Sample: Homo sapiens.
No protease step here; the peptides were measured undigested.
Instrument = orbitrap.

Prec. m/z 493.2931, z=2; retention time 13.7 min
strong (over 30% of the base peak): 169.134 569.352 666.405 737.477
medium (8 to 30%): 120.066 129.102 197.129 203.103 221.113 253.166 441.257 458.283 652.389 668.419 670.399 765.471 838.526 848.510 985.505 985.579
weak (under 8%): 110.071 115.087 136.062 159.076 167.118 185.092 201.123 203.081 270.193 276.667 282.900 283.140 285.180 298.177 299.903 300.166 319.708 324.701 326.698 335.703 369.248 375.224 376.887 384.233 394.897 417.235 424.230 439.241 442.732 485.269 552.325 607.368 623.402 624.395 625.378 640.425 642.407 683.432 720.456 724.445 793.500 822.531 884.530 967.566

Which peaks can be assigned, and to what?
* 120.07 = y1
* 221.11 = y2
* 417.24 = y4
* 270.19 = b2
* 384.23 = b3
* 441.26 = b4
* 569.35 = b5
* 285.18 = b5²⁺
* 666.41 = b6
* 765.47 = b7
* 203.10 = y2-H2O
* 253.17 = b2-NH3
* 424.23 = b4-NH3
* 552.33 = b5-NH3
* 276.67 = b5-NH3²⁺
* 324.70 = b6-H2O²⁺
* 848.51 = b8-H2O
* 737.48 = a7
* 985.58 = precursor
* 298.18 = PVT internal
* 300.17 = NGK internal

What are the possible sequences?
LRNGKPVTT
P(correct): 99%

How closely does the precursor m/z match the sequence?
The deviation from the calculated m/z of 493.2931 is 0.0 ppm.

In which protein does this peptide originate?
HLA class II histocompatibility antigen, DR alpha chain (HLA-DRA, P01903), residues 147 to 155.

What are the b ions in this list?
b2, b3, b4, b5, b6 and b7.

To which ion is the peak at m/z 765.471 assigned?
Assignment for m/z 765.471: b7, i.e. the first 7 residues (LRNGKPV), charge 1+.